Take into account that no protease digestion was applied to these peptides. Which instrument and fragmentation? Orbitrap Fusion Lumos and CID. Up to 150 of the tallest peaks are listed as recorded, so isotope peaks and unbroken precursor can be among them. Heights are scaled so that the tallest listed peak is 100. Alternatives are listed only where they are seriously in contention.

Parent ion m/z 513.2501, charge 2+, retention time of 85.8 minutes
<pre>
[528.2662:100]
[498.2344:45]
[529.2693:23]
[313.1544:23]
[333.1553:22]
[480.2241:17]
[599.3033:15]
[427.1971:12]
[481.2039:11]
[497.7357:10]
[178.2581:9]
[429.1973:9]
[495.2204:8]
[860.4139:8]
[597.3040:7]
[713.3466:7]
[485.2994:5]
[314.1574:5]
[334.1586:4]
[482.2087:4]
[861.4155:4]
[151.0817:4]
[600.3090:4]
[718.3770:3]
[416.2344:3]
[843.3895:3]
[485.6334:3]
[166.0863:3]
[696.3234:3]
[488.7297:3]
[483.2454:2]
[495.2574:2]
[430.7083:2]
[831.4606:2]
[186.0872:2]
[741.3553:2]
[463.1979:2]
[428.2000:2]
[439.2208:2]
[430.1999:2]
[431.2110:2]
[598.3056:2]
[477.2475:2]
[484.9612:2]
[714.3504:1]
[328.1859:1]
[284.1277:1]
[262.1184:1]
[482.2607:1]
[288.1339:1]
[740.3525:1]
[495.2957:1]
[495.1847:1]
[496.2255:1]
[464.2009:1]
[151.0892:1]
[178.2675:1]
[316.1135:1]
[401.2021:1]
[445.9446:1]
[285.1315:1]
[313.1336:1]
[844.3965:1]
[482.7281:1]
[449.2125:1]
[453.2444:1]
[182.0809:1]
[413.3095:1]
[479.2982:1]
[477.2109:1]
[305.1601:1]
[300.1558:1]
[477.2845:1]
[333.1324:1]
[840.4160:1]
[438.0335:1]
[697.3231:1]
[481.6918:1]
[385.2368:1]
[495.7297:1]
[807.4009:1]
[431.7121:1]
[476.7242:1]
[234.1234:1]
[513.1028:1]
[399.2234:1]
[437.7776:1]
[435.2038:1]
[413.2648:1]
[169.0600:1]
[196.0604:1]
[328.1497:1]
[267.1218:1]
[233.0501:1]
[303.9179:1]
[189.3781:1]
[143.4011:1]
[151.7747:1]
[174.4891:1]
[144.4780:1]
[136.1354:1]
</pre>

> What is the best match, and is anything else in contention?
#1 AEDLVANFF	0.99

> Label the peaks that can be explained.
ion	m/z
b5	528.2662
y4	498.2344
b5 isotope	529.2693
y2	313.1544
int ANF	333.1553
y4-H2O	480.2241
b6	599.3033
y3	427.1971
y4-NH3	481.2039
b4	429.1973
b8	860.4139
y5	597.3040
b7	713.3466
y2 isotope	314.1574
int ANF isotope	334.1586
y4-NH3 isotope	482.2087
b8 isotope	861.4155
b6 isotope	600.3090
b8-NH3	843.3895
y1	166.0863
b7-NH3	696.3234
int AN	186.0872
y3 isotope	428.2000
b4 isotope	430.1999
y5 isotope	598.3056
b7 isotope	714.3504
int DLV	328.1859
int NF	262.1184
b3	316.1135
a4	401.2021
b8-NH3 isotope	844.3965
b7-NH3 isotope	697.3231
y7-H2O	807.4009
int NF-CO	234.1234
int DLVA	399.2234

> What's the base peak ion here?
The peak at m/z 528.2662 belongs to b5, i.e. the first 5 residues (AEDLV), charge 1+.

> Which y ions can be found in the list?
y1, y2, y3, y4 and y5.

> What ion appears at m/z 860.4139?
At m/z 860.4139 the ion is b8, which denotes the first 8 residues (AEDLVANF), charge 1+.